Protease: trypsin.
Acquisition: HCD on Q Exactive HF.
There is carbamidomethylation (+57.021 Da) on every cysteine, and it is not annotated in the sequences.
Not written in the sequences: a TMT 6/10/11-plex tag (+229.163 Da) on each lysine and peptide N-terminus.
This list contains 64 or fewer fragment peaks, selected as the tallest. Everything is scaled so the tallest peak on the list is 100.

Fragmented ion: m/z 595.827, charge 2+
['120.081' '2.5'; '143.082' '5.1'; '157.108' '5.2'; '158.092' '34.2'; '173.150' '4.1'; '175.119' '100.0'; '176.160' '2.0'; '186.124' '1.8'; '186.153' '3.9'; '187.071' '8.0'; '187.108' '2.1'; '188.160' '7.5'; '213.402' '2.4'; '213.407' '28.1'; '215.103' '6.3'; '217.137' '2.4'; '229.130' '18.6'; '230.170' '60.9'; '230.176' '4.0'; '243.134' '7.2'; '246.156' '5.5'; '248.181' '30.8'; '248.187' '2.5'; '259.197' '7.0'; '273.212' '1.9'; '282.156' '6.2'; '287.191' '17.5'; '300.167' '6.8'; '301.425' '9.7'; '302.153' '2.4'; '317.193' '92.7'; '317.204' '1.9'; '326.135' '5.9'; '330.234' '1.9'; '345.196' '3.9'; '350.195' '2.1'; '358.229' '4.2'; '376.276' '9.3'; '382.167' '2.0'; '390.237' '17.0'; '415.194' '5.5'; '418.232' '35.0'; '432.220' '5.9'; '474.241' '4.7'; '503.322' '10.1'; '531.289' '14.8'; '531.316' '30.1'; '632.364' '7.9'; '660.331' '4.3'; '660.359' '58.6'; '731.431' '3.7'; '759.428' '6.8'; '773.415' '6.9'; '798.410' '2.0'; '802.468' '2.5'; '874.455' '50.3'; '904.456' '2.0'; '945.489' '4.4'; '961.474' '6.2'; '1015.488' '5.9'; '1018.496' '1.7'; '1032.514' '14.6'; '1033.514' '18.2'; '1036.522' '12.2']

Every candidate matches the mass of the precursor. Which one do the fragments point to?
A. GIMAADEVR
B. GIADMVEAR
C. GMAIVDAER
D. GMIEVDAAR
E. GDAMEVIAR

The answer is D, GMIEVDAAR. Series b and y, matched ions: 5 for A, 5 for B, 5 for C, 15 for D and 5 for E.

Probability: 99%
Ions assigned: y1+ 175.119, y3+ 317.193, cleaved tag 230.170, b4+ 660.359, b6+ 874.455, b2+ 418.232, y1-NH3+ 158.092, b3+ 531.316, y2-NH3+ 229.130, b1+ 287.191, a2+ 390.237, y5+ 531.289, a3+ 503.322, internal-DA 187.071, a4+ 632.364, internal-IE 243.134, a1+ 259.197, y7+ 773.415, b5+ 759.428, y3-NH3+ 300.167, internal-VD 215.103, y4+ 432.220, y2+ 246.156, y4-NH3+ 415.194, y1-H2O+ 157.108, internal-AA 143.082, b7+ 945.489, y6+ 660.331, a5+ 731.431, internal-VD-CO 187.108, y8+ 904.456